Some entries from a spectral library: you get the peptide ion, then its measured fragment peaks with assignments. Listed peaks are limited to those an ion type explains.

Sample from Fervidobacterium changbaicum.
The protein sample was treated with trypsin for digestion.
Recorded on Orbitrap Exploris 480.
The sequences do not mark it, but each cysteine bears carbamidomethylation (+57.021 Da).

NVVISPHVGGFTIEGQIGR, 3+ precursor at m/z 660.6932
mass: 120.08; I: 0.242; assignment: imm. F,
mass: 175.12; I: 0.085; assignment: y1,
mass: 185.16; I: 0.063; assignment: VI-CO internal,
mass: 186.12; I: 1.000; assignment: a2,
mass: 201.12; I: 0.055; assignment: IS internal,
mass: 209.14; I: 0.045; assignment: HV-CO internal,
mass: 213.16; I: 0.039; assignment: VI internal,
mass: 214.12; I: 0.447; assignment: b2,
mass: 235.12; I: 0.218; assignment: PH internal,
mass: 237.13; I: 0.068; assignment: HV internal,
mass: 300.16; I: 0.041; assignment: IEG internal,
mass: 304.14; I: 0.055; assignment: SPH-H2O internal,
mass: 313.19; I: 0.106; assignment: b3,
mass: 322.15; I: 0.054; assignment: SPH internal,
mass: 334.19; I: 0.059; assignment: PHV internal,
mass: 409.24; I: 0.056; assignment: b4-NH3,
mass: 530.30; I: 0.131; assignment: y5,
mass: 685.86; I: 0.154; assignment: y13++,
mass: 734.39; I: 0.240; assignment: y14++,
mass: 734.89; I: 0.247; assignment: y14++ isotope,
mass: 772.43; I: 0.052; assignment: y7,
mass: 777.91; I: 0.100; assignment: y15++,
mass: 834.44; I: 0.069; assignment: y16++,
mass: 873.48; I: 0.045; assignment: y8,
mass: 883.98; I: 0.157; assignment: y17++,
mass: 1077.57; I: 0.087; assignment: y10,
mass: 1134.59; I: 0.618; assignment: y11,
mass: 1233.66; I: 0.260; assignment: y12,
mass: 1370.72; I: 0.057; assignment: y13
Conf.: 0.99